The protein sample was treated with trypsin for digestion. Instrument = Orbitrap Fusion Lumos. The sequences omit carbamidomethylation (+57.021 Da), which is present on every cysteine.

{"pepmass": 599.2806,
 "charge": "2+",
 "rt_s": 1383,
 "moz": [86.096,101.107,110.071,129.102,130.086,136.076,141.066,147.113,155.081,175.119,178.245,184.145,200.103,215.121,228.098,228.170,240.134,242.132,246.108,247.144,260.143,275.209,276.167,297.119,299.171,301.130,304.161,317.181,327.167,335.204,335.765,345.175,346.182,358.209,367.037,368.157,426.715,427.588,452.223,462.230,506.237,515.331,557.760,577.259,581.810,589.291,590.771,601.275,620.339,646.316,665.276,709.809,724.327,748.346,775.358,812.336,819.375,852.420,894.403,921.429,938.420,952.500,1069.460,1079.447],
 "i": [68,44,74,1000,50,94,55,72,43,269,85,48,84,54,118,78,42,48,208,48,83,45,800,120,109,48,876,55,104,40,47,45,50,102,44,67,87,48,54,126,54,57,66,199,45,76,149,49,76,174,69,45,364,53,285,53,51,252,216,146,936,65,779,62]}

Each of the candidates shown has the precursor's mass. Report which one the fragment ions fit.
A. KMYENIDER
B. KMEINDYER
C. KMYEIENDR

A.

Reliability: very strong
Peak labels:
86.096	imm L/I
101.107	a1
136.076	imm Y
175.119	y1
242.132	b2-H2O
260.143	b2
304.161	y2
590.771	precursor-NH3++
646.316	y5
775.358	y6
894.403	b7
938.420	y7
1069.460	y8
Probably mixed in: SGTVKFDADTR (2+), giving b3 246.108, y2 276.167, b4 345.175, y4 462.230, y5 577.259, b6 620.339, y6 724.327, y7 852.420, b9 921.429